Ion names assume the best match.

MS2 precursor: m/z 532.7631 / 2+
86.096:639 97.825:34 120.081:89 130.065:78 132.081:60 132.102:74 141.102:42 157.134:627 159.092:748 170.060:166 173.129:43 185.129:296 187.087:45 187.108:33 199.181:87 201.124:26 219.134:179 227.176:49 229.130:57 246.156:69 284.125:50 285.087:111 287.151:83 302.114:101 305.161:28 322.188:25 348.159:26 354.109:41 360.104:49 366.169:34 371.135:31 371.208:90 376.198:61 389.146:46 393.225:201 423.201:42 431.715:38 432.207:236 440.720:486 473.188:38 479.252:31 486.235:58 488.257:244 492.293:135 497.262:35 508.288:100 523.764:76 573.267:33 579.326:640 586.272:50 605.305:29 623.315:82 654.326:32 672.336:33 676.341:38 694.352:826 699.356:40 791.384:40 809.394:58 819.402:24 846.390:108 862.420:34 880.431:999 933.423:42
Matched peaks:
y1: 132.102
y2: 219.134
y3: 366.169
y4: 479.252
b2: 227.176
b5: 586.272
b6: 699.356
b7: 846.390
b8: 933.423
y2-H2O: 201.124
y3-H2O: 348.159
a2: 199.181
imm L/I: 86.096
Sequence: LLDDELM(ox)SL, probability 98%
Modified residues: oxidation on M7
Monoisotopic mass: 1063.5107 Da
Explained intensity: 15%
Protein: ADP-ribosylation factor-binding protein GGA1 (GGA1, Q9UJY5)
Taxon: Homo sapiens
Residues the ladder does not order: D3-E5

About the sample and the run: The sample was obtained from Homo sapiens. The sample: run type: fraction series; strain: SK-N-MC expressing HLA-A*02:01; material: cells; health: Ewing sarcoma; treatment: interferon gamma; dose: 100 IU/mL; time: 24 h; extract: HLA class I peptides (bb7.2 immunoprecipitation); fraction: 2. The samples were not digested with a protease. For these measurements the instrument was Orbitrap Fusion and fragmentation was done by HCD.